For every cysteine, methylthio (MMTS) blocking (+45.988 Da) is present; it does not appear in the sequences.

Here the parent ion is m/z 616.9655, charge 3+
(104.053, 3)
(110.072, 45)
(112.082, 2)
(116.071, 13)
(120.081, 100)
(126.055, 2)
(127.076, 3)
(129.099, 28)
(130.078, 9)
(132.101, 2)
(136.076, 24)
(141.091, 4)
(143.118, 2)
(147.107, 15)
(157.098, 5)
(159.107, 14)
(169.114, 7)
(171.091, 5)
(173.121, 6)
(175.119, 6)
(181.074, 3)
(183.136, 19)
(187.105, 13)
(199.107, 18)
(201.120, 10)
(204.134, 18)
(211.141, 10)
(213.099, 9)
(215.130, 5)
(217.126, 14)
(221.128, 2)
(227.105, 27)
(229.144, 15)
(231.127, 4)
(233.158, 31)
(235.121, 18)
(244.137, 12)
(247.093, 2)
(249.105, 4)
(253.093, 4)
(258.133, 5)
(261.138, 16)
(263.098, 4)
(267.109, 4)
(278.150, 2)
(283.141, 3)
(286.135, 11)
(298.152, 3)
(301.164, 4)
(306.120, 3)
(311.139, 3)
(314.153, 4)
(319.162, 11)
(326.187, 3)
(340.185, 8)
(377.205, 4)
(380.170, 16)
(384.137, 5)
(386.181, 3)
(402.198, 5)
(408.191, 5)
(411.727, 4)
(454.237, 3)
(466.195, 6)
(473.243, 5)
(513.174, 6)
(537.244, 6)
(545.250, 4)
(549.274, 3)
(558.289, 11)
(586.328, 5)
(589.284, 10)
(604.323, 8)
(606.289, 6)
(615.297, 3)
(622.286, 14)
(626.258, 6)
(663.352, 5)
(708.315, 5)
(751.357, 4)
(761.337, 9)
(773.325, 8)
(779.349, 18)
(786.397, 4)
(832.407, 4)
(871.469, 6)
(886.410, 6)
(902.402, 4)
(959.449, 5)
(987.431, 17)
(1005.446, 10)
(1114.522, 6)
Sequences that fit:
1. FLMDHELLDIGVM(ox)DGK (99%)
PTMs: oxidation on M13
Mass error: -2.7 ppm
Matched intensity: 30%
Residues the ladder does not order: F1-E6, L8-D9, G15-K16
What each peak is: immonium F = 120.081, immonium H = 110.072, y2 = 204.134, y6 = 622.286, y2-NH3 = 187.105, y6-CH4SO = 558.289, y3 = 319.162, b6 = 773.325, b7 = 886.410, int(MDHE) = 513.174, y4 = 466.195, b9 = 1114.522, y4-CH4SO = 402.198, y9-H2O 2+ = 473.243, y8-CH4SO = 786.397, immonium M = 104.053, y5 2+ = 283.141

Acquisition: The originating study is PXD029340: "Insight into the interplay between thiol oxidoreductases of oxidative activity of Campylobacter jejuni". The analysed material came from Campylobacter jejuni subsp. jejuni 81116. Conditions of this sample: strain: 81116; genome: CP000814; material: cells; extract: periplasmic proteins (osmotic shock, TCA precipitation); medium: BHI with 5% fetal bovine serum; time: 16-18 h; setting: microaerobic, 37 °C. Enzymatic digestion was performed using trypsin. What were the spectra measured on? Q Exactive.